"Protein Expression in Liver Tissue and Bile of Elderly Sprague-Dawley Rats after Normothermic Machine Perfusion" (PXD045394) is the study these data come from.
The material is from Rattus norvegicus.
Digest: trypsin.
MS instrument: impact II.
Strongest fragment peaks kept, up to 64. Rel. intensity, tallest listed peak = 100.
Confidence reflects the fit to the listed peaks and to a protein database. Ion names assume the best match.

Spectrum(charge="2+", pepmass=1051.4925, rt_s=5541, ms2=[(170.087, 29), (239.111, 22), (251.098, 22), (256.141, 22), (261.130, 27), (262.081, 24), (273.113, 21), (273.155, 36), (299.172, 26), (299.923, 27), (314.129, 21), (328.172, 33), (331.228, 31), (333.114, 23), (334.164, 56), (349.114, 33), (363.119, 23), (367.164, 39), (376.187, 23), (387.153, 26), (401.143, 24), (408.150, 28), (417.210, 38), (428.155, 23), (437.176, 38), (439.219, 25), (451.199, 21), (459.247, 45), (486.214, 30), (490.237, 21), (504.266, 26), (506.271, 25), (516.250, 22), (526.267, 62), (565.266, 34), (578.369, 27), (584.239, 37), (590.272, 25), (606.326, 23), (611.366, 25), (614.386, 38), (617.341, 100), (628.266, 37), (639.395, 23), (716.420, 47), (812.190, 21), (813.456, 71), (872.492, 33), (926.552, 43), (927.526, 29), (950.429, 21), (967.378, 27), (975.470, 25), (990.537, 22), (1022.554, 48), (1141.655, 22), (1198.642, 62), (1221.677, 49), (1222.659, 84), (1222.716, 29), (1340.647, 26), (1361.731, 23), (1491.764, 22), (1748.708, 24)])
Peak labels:
- 251.10: a2
- 408.15: b3
- 716.42: y5
- 813.46: y6
- 926.55: y7
- 1141.66: y9
- 1198.64: y10
- 1361.73: y11
Ranked matches:
- YDEGFEYGSQLPEWLLR (medium, 80%)